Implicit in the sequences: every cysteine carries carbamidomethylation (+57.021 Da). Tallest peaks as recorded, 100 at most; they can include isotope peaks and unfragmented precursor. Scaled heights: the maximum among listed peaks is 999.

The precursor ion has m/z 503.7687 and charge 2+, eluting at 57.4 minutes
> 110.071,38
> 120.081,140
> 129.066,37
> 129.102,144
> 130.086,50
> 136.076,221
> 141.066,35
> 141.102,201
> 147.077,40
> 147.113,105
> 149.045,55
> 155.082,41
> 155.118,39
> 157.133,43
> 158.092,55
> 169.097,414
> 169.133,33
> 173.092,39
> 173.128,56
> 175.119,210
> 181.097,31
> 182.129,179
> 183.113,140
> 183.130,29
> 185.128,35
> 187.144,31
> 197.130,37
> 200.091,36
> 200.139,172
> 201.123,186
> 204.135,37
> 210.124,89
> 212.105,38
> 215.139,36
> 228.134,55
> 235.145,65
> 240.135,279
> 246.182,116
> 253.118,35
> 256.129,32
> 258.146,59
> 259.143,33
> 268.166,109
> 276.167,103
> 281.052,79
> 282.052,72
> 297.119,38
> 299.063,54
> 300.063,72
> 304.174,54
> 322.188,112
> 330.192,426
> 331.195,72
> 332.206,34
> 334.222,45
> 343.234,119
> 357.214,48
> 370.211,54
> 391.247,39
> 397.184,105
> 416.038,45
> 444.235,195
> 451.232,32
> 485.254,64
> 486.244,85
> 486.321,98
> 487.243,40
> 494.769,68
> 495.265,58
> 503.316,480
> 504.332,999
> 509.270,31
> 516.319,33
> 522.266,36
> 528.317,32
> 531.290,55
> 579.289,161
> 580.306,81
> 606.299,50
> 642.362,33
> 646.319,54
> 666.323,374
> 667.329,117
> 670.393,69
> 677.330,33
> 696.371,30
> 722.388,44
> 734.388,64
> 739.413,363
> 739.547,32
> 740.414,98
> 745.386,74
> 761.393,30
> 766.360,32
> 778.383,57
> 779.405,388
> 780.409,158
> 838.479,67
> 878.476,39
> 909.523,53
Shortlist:
- QVLSGAEFR - 0.99
Mods: none
Calculated monoisotopic mass: 1005.5243 Da
Mass error: -1.5 ppm
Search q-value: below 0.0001
Protein's organism: Mycobacterium tuberculosis
Peak identities: 120.081 -> imm F, 158.092 -> y1-NH3, 175.119 -> y1, 200.139 -> a2, 210.124 -> b2-H2O, 228.134 -> b2, 240.135 -> LSG-H2O internal, 258.146 -> LSG internal, 304.174 -> y2-H2O, 322.188 -> y2, 357.214 -> VLSG internal, 451.232 -> y3, 494.769 -> parent-H2O++, 522.266 -> y4, 579.289 -> y5, 666.323 -> y6, 667.329 -> y6 iso1, 761.393 -> y7-H2O, 779.405 -> y7, 780.409 -> y7 iso1, 878.476 -> y8

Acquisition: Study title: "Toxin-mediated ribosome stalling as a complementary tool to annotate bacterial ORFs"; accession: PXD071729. Material from Mycobacterium tuberculosis H37Rv was analysed. The proteins had been digested by trypsin. The mass spectrometer was Orbitrap Eclipse.